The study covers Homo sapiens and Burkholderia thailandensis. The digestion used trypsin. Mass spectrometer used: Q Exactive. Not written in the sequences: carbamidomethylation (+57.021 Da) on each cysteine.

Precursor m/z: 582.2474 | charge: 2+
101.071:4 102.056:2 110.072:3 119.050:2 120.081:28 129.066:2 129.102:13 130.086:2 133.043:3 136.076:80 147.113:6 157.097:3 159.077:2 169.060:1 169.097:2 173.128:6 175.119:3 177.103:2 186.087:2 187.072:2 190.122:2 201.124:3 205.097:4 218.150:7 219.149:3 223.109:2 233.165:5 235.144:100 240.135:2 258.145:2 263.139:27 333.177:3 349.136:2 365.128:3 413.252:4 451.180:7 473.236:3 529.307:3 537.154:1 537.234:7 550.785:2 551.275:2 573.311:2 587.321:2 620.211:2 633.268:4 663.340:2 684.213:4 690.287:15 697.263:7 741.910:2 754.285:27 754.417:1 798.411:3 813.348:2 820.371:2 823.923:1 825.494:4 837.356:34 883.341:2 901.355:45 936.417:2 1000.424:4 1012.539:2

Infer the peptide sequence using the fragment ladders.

Precursor neutral mass is 1162.480 Da (m/z 582.2474, charge state 2+).

From the C-terminus, the y series, with water plus one proton (19.018) as its origin:
y1 147.113: +128.095 = K
y2 218.150: +71.037 = A
y3 333.177: +115.027 = D
y5 537.234: +204.057 = tentatively G + M(+15.99), order unknown
y6 697.263: +160.029 = C(+57.02)
y7 754.285: +57.022 = G
y8 901.355: +147.070 = F
y9 1000.424: +99.069 = V
What remains between the final y ion and the whole peptide (MH+)? 163.06 = Y

Sequence with mass gaps: YVFGC<204.057>DAK.

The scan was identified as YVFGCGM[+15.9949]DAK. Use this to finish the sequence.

204.057 Da is GM[+15.9949], whose residues add up to 204.057.
Whole peptide: calculated 1162.479 Da, measured 1162.480.

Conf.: very high, 99%
Explained peaks: 147.113 (y1), 218.150 (y2), 333.177 (y3), 537.234 (y5), 697.263 (y6), 349.136 (y6(2+)), 754.285 (y7), 901.355 (y8), 451.180 (y8(2+)), 1000.424 (y9), 263.139 (b2), 129.102 (y1-H2O), 130.086 (y1-NH3), 201.124 (y2-NH3), 473.236 (y5-CH4SO), 633.268 (y6-CH4SO), 690.287 (y7-CH4SO), 837.356 (y8-CH4SO), 883.341 (y8-H2O), 235.144 (a2), 159.077 (int DA-CO), 177.103 (int FG-CO), 187.072 (int DA), 205.097 (int FG), 365.128 (int FGC), 120.081 (imm(F)), 133.043 (imm(C(cam))), 136.076 (imm(Y))